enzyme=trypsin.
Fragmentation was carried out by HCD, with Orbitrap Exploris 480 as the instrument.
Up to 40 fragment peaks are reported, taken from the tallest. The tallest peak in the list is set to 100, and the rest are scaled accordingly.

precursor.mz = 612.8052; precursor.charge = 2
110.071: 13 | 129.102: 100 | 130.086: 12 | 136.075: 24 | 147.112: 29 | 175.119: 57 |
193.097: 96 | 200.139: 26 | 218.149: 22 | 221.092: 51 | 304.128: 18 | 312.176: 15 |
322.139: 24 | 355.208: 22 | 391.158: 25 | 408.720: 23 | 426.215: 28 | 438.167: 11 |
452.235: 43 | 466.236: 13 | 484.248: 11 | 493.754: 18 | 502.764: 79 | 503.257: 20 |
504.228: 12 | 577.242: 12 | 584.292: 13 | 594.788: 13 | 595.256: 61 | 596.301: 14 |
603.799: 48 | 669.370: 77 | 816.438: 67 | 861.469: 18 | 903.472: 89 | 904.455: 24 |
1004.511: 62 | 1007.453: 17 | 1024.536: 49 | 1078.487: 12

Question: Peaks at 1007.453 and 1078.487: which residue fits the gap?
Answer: The two peaks differ by 71.034; this matches alanine (A), residue mass 71.037.

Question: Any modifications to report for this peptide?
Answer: No, nothing to report.

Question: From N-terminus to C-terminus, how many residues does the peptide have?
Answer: Residue count: 11.

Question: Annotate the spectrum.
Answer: 110.07 immonium H, 129.10 y1-H2O, 130.09 y1-NH3, 136.08 immonium Y, 147.11 y1, 193.10 a2, 200.14 y2-H2O, 218.15 y2, 221.09 b2, 304.13 b3-H2O, 322.14 b3, 355.21 y3, 391.16 b4-H2O, 408.72 y7++, 452.24 y8++, 466.24 y4-H2O, 484.25 y4, 493.75 y9-H2O++, 502.76 y9++, 504.23 b9++, 584.29 y10++, 595.26 b6-H2O, 603.80 prec-H2O++, 669.37 y6, 816.44 y7, 903.47 y8, 1004.51 y9, 1007.45 b9, 1078.49 b10

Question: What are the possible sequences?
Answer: GYTSFGKEHAK
Probability: 99%
Lower-ranked matches: none

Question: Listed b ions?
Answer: b2, b3, b9 and b10.

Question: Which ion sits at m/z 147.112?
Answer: Ion y1 is the peak at m/z 147.112: the last residue (K), charge 1+.

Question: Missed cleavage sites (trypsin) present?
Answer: Number missed: 1, directly after K7.